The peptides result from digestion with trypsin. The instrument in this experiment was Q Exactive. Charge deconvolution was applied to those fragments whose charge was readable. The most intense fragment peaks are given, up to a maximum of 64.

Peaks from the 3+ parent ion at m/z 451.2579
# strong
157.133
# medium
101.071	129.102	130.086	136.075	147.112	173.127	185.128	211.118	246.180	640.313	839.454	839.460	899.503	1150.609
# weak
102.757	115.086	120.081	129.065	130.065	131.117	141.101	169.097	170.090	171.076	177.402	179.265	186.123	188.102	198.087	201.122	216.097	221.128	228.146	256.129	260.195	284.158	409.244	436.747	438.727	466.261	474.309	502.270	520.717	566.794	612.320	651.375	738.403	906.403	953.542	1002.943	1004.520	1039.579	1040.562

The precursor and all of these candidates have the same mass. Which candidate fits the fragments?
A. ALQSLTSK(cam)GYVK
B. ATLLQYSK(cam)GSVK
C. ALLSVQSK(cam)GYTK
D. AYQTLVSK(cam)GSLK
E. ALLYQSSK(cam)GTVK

A fits best. Ion matches (b and y): 9 for A, 2 for B, 2 for C, 2 for D and 3 for E.

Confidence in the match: good, 90%
Assigned peaks:
m/z 101.071: imm. Q
m/z 129.102: y1-H2O
m/z 130.086: y1-NH3
m/z 136.075: imm. Y
m/z 147.112: y1
m/z 157.133: a2
m/z 173.127: internal SL-CO
m/z 185.128: b2
m/z 188.102: internal QS-CO
m/z 198.087: internal QS-H2O
m/z 201.122: internal SL
m/z 216.097: internal QS
m/z 246.180: y2
m/z 409.244: y3
m/z 466.261: y4
m/z 651.375: y5
m/z 738.403: y6
m/z 839.460: y7
m/z 1039.579: y9
m/z 1150.609: y10-NH3